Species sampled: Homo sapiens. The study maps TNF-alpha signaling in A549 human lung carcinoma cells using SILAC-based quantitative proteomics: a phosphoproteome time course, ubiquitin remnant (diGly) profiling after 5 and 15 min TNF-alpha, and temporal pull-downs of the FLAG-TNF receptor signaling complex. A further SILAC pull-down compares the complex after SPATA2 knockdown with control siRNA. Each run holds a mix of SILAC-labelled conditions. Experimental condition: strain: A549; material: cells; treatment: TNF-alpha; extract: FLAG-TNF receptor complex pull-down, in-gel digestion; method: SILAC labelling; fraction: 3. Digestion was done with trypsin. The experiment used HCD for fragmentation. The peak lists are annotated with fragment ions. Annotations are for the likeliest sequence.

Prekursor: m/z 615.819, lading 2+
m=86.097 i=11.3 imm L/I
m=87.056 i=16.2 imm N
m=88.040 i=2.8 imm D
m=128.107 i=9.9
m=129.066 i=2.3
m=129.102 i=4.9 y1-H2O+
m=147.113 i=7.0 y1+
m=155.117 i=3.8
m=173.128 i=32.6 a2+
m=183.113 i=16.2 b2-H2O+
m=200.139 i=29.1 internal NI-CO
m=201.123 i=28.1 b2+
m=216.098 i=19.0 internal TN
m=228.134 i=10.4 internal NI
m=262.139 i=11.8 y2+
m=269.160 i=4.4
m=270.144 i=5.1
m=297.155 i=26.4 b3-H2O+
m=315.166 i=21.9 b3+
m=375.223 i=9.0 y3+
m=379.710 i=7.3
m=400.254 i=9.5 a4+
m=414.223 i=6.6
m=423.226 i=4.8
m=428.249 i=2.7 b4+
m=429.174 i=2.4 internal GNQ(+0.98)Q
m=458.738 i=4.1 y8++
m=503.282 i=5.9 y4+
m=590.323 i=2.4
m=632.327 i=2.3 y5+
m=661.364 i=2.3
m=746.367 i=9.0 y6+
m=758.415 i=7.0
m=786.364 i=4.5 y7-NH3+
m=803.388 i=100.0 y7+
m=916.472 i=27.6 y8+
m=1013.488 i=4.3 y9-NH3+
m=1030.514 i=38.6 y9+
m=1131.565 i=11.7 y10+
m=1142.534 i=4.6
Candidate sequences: {"VTNIGNQ(+0.98)QIDK": 0.90}
Monoisotopic mass: 1229.6252 Da | Bonds covered: 10 of 10 | Residues whose order the peaks leave open: none